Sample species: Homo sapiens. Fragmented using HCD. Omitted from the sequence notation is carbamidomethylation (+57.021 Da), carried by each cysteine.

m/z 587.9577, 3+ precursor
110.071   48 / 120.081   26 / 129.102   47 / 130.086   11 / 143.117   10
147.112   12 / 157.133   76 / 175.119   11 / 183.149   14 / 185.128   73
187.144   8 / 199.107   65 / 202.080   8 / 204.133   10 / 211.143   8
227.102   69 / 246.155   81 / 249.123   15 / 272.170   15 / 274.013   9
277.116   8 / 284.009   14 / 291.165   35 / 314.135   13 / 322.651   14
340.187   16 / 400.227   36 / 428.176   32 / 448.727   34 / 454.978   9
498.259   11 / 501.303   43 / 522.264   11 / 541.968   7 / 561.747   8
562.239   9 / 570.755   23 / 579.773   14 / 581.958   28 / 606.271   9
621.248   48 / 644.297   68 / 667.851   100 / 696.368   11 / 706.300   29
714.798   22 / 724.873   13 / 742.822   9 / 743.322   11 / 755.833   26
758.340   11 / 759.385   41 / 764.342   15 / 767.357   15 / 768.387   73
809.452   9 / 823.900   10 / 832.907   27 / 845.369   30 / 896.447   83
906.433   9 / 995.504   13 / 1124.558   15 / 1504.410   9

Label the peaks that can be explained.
[(147.112, "y1 +K"), (204.133, "y2 +G"), (291.165, "y3 +S"), (501.303, "y5 +PL"), (759.385, "y7 +EE"), (896.447, "y8 +H"), (448.727, "y8++"), (995.504, "y9 +V"), (498.259, "y9++"), (1124.558, "y10 +E"), (667.851, "y12++ +PL"), (724.873, "y13++ +N"), (768.387, "y14++ +S"), (832.907, "y15++ +E"), (227.102, "b2 +PE"), (314.135, "b3 +S"), (428.176, "b4 +N"), (767.357, "b7 +PLE"), (129.102, "y1-H2O"), (130.086, "y1-NH3"), (823.900, "y15-H2O++"), (199.107, "a2"), (581.958, "p-H2O+++"), (183.149, "internal PL-CO"), (202.080, "internal SN"), (211.143, "internal PL"), (340.187, "internal PLE"), (110.071, "H immonium")]

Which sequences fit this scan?
PESNPLEVHEEPLSGK, confident

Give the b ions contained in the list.
b2, b3, b4 and b7.

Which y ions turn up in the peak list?
y1, y2, y3, y5, y7, y8, y9, y10, y12, y13, y14 and y15.

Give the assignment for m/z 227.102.
The ion b2 accounts for m/z 227.102: the first 2 residues (PE), charge 1+.